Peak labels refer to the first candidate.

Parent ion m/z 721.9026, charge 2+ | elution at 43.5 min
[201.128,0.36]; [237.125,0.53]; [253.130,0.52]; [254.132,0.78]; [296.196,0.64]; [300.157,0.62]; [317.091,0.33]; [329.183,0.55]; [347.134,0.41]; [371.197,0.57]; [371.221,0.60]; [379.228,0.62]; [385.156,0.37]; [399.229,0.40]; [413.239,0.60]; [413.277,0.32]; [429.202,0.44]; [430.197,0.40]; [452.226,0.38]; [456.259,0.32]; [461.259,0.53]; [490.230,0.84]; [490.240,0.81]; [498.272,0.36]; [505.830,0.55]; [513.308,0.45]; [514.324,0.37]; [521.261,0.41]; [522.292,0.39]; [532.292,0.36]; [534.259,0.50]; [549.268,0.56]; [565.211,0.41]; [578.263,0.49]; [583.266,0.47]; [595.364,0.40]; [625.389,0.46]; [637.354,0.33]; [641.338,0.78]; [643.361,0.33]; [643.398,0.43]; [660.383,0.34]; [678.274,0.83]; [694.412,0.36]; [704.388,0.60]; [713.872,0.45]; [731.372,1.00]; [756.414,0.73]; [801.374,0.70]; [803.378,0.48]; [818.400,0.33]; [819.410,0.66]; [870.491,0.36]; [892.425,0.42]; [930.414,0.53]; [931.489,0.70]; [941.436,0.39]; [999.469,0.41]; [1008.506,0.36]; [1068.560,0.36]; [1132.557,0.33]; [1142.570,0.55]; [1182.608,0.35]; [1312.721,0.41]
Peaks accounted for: y6 = 731.372, y4 = 490.230, y8 = 931.489, y7-NH3 = 801.374, b6 = 625.389, b7-H2O = 694.412, y7 = 818.400
Likeliest peptide: AVDLLLSIQPMDK (probable)
PTMs: none
Calculated mass: 1441.7851 Da
Precursor error: +3.9 ppm
Explained intensity: 14%
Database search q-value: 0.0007
Protein match: Lipid-A-disaccharide synthase (lpxB, A0A0H3C7X4)
Position in protein: 144-156
Species: Caulobacter vibrioides

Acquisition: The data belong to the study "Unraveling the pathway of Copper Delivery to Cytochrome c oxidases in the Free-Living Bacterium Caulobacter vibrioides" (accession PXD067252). Source species: Caulobacter vibrioides NA1000. The proteins were cleaved with trypsin. The spectra were recorded on timsTOF Pro.